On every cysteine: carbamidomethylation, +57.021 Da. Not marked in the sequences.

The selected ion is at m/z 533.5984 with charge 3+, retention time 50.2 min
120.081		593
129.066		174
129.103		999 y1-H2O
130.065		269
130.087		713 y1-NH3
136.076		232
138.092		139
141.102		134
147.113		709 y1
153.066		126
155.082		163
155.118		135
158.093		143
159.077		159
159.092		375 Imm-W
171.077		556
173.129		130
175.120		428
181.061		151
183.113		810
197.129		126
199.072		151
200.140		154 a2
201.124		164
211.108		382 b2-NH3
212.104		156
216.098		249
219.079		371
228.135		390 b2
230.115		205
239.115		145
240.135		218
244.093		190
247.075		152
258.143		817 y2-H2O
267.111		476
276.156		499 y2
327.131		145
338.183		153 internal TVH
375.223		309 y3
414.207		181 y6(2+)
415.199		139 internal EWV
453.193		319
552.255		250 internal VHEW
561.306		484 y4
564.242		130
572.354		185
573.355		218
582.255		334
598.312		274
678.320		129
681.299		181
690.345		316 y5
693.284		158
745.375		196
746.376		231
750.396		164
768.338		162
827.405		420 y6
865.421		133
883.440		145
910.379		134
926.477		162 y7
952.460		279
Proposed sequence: LNTQDTVHEWVEK (prob. 0.99)
Mods: none
Elemental formula: C70H107N19O24
Mass error: -0.2 ppm
Taxon: Proteus mirabilis
Observed mass: 1597.773 Da
Order not fixed by the main ion series: L1-N2, T3-T6

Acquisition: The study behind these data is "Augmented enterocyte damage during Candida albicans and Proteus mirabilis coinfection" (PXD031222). The study's record names Candida albicans and Proteus mirabilis HI4320. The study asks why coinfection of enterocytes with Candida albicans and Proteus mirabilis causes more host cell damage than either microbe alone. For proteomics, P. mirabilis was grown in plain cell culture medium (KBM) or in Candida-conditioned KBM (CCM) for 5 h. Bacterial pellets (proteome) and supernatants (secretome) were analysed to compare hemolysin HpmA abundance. Conditions of this sample: strain: HI4320; medium: KBM cell culture medium; treatment: none (unconditioned medium); time: 5 h. The digestion used trypsin. The spectra were recorded on Q Exactive HF.